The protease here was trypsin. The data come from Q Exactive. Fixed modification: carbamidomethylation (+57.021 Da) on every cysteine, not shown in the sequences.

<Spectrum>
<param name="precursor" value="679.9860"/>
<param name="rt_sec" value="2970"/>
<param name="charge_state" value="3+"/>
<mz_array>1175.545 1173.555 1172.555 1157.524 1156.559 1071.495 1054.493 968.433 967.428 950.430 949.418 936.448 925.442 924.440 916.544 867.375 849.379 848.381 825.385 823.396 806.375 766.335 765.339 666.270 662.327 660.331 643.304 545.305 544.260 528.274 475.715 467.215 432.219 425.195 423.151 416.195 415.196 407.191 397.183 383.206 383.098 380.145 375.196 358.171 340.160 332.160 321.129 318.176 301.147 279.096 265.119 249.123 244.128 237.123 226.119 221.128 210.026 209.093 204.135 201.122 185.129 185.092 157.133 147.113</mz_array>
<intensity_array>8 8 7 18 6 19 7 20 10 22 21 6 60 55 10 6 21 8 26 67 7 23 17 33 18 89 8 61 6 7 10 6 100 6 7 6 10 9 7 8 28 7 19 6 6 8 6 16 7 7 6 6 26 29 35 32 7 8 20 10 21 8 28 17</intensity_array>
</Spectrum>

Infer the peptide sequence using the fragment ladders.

The neutral mass calculated from the precursor m/z 679.9860 and charge 3+ is 2036.936 Da.

With water plus a proton (19.018) as the starting point, the y ladder from the C-terminus reads:
y1 147.113: +128.095 = K
y2 204.135: +57.022 = G
y3 318.176: +114.041 = N
y4 375.196: +57.020 = G
y5 432.219: +57.023 = G
y6 545.305: +113.086 = L/I
y7 660.331: +115.026 = D
y8 823.396: +163.065 = Y
y9 924.440: +101.044 = T
y10 1071.495: +147.055 = F
y11 1172.555: +101.060 = T
Delta (MH+ - last y): 865.39 = a gap, left open

b fragments, read from the N-terminus, starting with one proton (1.007):
b2 244.128: +243.121 = possibly D + K, or G + W, or R + S
b3 407.191: +163.063 = Y
b 666.270: +259.079 = a gap, left open
b 765.339: +99.069 = V
b 967.428: +202.089 = possibly A + M, or T + T

Given the precursor mass, the b ion at 765.339 and the y ion at 1172.555 break bonds that are 101.06 apart: T

Reading, N- to C-terminus: (243.121 Da)Y(259.079 Da)VTTFTYDLGGNGK (unresolved stretches are given as masses). Leu and Ile weigh the same, so both are written L.

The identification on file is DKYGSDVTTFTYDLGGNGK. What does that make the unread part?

Gap 243.121 -> DK (243.122)
Gap 259.079 -> GSD (259.080)
Peptide mass: 2036.933 Da (calculated).

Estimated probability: 99%
Peak assignments:
ion	m/z
y1	147.113
int. VT	201.122
y2	204.135
int. TF-28	221.128
b2-18	226.119
int. TY-28	237.123
b2	244.128
int. TF	249.123
int. TY	265.119
int. YD	279.096
y3-17	301.147
y3	318.176
y4-17	358.171
y4	375.196
int. TYD	380.145
b3	407.191
y5-17	415.196
int. YGSD	423.151
y5	432.219
b9-17^2+	475.715
y6-17	528.274
y6	545.305
y7-17	643.304
y7	660.331
b6	666.270
b7	765.339
y8-17	806.375
y8	823.396
b8-18	848.381
y9	924.440
y9 M+1	925.442
b9-18	949.418
b9	967.428
y10-17	1054.493
y10	1071.495
y11	1172.555
y11 M+1	1173.555